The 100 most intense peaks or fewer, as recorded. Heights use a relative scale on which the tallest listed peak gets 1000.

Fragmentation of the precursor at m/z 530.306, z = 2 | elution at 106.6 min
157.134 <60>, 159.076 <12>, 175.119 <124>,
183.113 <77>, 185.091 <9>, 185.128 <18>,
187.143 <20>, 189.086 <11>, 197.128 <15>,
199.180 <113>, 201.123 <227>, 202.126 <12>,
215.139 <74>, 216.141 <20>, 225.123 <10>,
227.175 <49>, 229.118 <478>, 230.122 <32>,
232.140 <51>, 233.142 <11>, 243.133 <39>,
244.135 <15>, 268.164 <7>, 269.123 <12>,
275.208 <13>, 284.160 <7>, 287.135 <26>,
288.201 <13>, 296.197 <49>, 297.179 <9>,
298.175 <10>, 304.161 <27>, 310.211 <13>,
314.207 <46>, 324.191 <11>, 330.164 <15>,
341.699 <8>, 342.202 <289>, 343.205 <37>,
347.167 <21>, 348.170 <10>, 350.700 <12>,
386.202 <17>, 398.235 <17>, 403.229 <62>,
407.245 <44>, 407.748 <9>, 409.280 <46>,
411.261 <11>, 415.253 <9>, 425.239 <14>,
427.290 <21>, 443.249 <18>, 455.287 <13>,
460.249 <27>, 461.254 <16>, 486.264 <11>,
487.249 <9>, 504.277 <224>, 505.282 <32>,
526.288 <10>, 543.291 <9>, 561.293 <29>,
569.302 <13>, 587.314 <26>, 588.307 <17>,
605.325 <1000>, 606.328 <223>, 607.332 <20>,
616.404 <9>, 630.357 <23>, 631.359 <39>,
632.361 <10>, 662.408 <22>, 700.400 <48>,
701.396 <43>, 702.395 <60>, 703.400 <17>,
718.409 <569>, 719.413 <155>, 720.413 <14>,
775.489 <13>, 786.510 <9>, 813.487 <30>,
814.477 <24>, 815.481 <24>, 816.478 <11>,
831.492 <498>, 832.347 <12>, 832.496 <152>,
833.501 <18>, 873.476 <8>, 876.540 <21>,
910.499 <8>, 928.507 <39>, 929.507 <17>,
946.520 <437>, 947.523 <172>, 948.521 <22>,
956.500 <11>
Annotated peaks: y1 +R at 175.119 | y2 +E at 304.161 | y3 +V at 403.229 | y4 +T at 504.277 | y5 +T at 605.325 | y6 +L at 718.409 | y7 +L at 831.492 | y8 +D at 946.520 | b2 +ID at 229.118 | b3 +L at 342.202 | b4 +L at 455.287 | y2-NH3 at 287.135 | y3-NH3 at 386.202 | y4-H2O at 486.264 | y4-NH3 at 487.249 | y5-H2O at 587.314 | y6-H2O at 700.400 | y6-H2O++ at 350.700 | y7-H2O at 813.487 | y7-H2O++ at 407.245 | y8-H2O at 928.507 | b3-H2O at 324.191 | a2 at 201.123 | a3 at 314.207 | a4 at 427.290 | internal LT-CO at 187.143 | internal LT-H2O at 197.128 | internal LL-CO at 199.180 | internal LT at 215.139 | internal LL at 227.175 | internal TVE at 330.164 | internal LTTV at 415.253 | internal DLLT at 443.249 | a2 M+1 at 202.126 | internal LT M+1 at 216.141 | b2 M+1 at 230.122 | b3 M+1 at 343.205 | y7-H2O++ M+1 at 407.748 | y4 M+1 at 505.282 | y5 M+1 at 606.328 | y5 M+2 at 607.332 | y6 M+1 at 719.413 | y6 M+2 at 720.413 | y7 M+1 at 832.496 | y7 M+2 at 833.501 | y8-H2O M+1 at 929.507 | y8 M+1 at 947.523 | y8 M+2 at 948.521
Best candidate: IDLLTTVER, 0.99
Modified residues: none
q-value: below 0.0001
Organism: Aquifex aeolicus
Order not shown by the fragments: none

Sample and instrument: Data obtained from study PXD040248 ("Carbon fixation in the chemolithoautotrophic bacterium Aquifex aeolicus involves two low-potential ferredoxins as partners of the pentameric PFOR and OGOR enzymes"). The sample was taken from Aquifex aeolicus. The sample: strain: VF5; material: cells; medium: SME mineral medium with thiosulfate under H2/CO2; time: late exponential phase; extract: total protein extract (5% SDS), S-Trap digestion. Digestion of the proteins employed trypsin. Acquisition details: instrument Q Exactive, fragmentation HCD.